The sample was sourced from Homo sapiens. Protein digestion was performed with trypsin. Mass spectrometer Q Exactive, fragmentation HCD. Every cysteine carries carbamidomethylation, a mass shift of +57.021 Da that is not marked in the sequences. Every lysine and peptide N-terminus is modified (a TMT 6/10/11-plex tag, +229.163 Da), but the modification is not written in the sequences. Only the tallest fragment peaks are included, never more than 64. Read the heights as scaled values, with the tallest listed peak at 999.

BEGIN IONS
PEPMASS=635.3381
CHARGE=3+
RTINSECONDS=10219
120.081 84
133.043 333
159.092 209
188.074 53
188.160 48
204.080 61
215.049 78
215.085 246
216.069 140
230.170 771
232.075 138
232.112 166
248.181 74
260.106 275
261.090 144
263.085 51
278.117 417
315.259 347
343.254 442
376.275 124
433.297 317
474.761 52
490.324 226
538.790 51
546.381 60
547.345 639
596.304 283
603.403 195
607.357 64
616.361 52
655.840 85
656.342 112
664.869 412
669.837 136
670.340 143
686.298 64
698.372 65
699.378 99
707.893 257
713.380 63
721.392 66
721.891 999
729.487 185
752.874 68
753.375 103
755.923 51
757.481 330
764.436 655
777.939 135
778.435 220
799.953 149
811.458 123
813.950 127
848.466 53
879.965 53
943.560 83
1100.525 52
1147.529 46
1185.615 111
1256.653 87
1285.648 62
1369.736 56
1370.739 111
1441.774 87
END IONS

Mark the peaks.
  278.117 y2
  1147.529 y9
  343.254 b1
  490.324 b2
  547.345 b3
  757.481 b5
  943.560 b6
  607.357 b8(2+)
  664.869 b9(2+)
  721.891 b10(2+)
  778.435 b11(2+)
  813.950 b12(2+)
  260.106 y2-H2O
  713.380 b10-NH3(2+)
  315.259 a1
  729.487 a5
  204.080 int AC-CO
  232.075 int AC
  120.081 imm F
  133.043 imm C(cam)
  159.092 imm W
  230.170 intact tag

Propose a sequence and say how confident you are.
IFGPIWNRDNIACV (high, 99%)